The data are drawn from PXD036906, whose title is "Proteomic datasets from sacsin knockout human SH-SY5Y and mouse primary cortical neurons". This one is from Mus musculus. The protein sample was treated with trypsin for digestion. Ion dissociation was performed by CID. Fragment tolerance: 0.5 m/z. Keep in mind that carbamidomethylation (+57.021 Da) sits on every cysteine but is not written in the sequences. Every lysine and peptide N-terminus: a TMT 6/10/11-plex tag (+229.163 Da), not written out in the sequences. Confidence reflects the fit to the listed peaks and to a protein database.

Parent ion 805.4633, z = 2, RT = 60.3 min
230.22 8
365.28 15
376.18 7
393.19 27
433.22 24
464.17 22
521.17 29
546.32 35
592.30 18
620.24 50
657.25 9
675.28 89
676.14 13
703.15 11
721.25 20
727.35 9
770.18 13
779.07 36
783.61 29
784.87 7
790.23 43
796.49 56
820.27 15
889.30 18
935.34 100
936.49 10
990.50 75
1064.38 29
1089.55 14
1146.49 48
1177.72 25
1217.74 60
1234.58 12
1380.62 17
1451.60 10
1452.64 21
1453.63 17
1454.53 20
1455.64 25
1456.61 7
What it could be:
  YAGVTVDELGK [high]
PTMs: only the fixed ones
Calculated mass: 1608.9129 Da
Cleavages seen: 10 of 10
Neutral mass: 1608.912 Da
Cleavage: one end was not made by the enzyme
Residues whose order the peaks leave open: none
Annotation: {"b7": 935.34, "y4": 675.28, "y7": 990.50, "y10": 1217.74, "parent-H2O++": 796.49, "b4": 620.24, "y9": 1146.49, "y5": 790.23, "y3": 546.32, "b8": 1064.38, "b3": 521.17, "b1": 393.19, "b9": 1177.72, "y2": 433.22, "b2": 464.17, "b5": 721.25, "a4": 592.30, "y6": 889.30, "a1": 365.28, "b6": 820.27, "y8": 1089.55, "y4 iso1": 676.14, "b10": 1234.58, "b5-H2O": 703.15, "b7 iso1": 936.49, "y4-H2O": 657.25, "y1": 376.18}